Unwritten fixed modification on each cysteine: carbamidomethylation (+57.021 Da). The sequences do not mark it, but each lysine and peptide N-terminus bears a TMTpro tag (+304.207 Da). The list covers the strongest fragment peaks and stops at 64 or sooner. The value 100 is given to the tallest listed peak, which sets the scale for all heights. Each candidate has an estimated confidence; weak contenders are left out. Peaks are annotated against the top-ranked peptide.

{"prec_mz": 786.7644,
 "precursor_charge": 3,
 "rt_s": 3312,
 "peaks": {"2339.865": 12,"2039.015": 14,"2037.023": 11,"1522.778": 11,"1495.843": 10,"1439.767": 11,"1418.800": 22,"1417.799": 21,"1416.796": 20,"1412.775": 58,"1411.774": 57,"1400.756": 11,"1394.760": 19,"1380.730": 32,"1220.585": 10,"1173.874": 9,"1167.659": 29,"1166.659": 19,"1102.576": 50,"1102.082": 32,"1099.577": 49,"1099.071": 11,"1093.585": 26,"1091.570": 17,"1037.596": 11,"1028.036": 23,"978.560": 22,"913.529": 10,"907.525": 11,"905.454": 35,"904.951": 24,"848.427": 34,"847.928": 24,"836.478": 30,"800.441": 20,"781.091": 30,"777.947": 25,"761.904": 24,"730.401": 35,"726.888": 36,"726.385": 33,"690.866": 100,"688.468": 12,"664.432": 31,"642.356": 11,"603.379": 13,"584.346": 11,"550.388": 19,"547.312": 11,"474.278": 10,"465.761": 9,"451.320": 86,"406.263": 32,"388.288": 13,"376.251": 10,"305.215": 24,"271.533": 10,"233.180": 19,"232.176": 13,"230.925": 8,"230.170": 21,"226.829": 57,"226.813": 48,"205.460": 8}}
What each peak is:
451.320: y1
550.388: y2
664.432: y3
836.478: y5
907.525: y6
978.560: y7
1093.585: y8
376.251: b1
547.312: b7(2+)
1380.730: b10
690.866: b10(2+)
726.385: b11(2+)
761.904: b12(2+)
847.928: b14(2+)
904.951: b15(2+)
800.441: b5-NH3
913.529: b6-NH3
781.091: p-NH3(3+)
305.215: cleaved tag
726.888: b11(2+) isotope
848.427: b14(2+) isotope
905.454: b15(2+) isotope
Shortlist:
  AGRPMIYTADAAGN(+0.98)NVK 98%
Modified residues: deamidation on N14
Theoretical neutral mass: 2357.2659 Da
Cleavages seen: 9 of 16
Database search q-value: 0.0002
Protein match: Tol-Pal system protein TolB (tolB, Q6MRB2)
Position in protein: 332-348

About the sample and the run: Protease: trypsin. Tandem mass spectra were obtained on Orbitrap Fusion Lumos.